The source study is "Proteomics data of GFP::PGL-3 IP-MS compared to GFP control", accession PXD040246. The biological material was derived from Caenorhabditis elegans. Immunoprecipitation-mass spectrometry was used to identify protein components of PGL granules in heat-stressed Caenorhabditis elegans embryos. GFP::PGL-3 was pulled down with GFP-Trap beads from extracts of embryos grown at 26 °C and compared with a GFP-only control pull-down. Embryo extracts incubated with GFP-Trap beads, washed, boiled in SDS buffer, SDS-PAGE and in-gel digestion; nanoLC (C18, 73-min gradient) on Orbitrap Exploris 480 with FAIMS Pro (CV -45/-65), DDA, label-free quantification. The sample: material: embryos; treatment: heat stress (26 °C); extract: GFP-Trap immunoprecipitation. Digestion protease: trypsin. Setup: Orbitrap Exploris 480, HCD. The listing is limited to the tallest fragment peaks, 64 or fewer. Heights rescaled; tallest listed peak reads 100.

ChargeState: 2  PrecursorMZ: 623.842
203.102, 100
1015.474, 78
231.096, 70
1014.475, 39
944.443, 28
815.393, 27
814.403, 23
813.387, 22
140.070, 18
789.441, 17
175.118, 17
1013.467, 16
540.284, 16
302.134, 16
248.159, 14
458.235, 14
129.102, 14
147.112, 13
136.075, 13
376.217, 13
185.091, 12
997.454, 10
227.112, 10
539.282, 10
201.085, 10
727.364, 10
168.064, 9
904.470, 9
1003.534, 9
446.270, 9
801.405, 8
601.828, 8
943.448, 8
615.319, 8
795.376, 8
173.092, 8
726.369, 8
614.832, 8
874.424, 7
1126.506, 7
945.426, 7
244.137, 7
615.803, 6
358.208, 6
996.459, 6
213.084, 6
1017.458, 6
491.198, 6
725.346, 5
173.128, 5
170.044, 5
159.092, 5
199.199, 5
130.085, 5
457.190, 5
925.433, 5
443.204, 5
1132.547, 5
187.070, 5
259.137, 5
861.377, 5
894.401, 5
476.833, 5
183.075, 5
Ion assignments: 175.12 [y1] | 446.27 [y4] | 789.44 [y7] | 904.47 [y8] | 1003.53 [y9] | 244.14 [b2] | 458.24 [b4] | 801.41 [b7] | 259.14 [y2-17] | 227.11 [b2-17] | 614.83 [p-18^2] | 615.32 [p-17^2]
Peptide: SRVDITEGITR
Conf.: good, 90%
Modified residues: none | Monoisotopic mass: 1245.6677 Da | Share of listed intensity explained: 14% | Backbone bonds with an ion: 5 of 10 | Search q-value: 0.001 | Taxon: Caenorhabditis elegans